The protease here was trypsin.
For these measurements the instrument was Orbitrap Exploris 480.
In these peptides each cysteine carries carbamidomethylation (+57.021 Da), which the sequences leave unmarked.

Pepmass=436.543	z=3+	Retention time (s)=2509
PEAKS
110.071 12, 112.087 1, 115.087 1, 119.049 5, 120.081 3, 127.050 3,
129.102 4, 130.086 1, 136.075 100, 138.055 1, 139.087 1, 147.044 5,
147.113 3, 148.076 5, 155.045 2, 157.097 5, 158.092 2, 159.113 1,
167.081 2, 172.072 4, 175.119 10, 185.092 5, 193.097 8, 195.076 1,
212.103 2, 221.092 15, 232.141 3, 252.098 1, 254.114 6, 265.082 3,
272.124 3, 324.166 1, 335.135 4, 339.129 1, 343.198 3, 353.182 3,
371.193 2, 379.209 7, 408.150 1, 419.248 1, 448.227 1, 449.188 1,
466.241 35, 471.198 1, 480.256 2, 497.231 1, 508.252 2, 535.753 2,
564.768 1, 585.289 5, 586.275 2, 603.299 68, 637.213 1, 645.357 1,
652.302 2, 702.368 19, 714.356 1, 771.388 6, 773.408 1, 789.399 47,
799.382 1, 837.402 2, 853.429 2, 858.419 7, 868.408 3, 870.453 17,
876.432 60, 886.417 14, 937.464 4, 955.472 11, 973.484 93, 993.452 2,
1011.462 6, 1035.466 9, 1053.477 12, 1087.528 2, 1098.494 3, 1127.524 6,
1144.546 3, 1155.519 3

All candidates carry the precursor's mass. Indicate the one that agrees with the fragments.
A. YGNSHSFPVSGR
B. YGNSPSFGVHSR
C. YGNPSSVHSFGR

C
The matched b and y ions number 7 for A, 8 for B and 13 for C.

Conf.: 99%
Identified fragments: 110.071 immonium H; 112.087 immonium R-NH3; 120.081 immonium F; 136.075 immonium Y; 157.097 int(PS-CO); 158.092 y(1)-NH3; 167.081 int(PS-H2O); 172.072 int(GN); 175.119 y(1); 185.092 int(PS); 193.097 a(2); 212.103 int(NP); 221.092 b(2); 232.141 y(2); 254.114 int(PSS-H2O); 272.124 int(PSS); 324.166 int(SVH); 335.135 b(3); 371.193 int(PSSV); 379.209 y(3); 448.227 y(4)-H2O; 466.241 y(4); 508.252 int(PSSVH); 535.753 y(10)-NH3++; 585.289 y(5)-H2O; 586.275 y(5)-NH3; 603.299 y(5); 702.368 y(6); 771.388 y(7)-H2O; 789.399 y(7); 858.419 y(8)-H2O; 876.432 y(8); 955.472 y(9)-H2O; 973.484 y(9); 1087.528 y(10); 1127.524 y(11)-NH3; 1144.546 y(11)